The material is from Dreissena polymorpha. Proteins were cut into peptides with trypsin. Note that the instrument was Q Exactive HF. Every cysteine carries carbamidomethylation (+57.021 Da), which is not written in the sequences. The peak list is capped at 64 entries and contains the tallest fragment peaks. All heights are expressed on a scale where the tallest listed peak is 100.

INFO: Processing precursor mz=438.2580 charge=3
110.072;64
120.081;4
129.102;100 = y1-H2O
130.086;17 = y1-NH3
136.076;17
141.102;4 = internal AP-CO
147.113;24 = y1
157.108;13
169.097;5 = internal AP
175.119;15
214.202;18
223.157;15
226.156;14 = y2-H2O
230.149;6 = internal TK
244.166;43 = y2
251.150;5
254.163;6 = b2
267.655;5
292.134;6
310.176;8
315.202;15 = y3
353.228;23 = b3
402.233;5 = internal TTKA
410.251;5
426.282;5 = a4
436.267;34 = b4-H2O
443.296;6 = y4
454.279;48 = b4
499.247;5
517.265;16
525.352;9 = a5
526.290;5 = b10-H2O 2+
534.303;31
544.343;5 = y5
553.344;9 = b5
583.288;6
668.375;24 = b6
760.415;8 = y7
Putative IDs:
  RPVTVDTTKAPK 0.99
Modifications: none | Chemical formula: C57H101N17O18 | Theoretical neutral mass: 1311.7510 Da | Precursor mass error: +0.9 ppm | Organism: Dreissena polymorpha | Observed mass: 1311.752 Da | Order taken from the database: R1-P2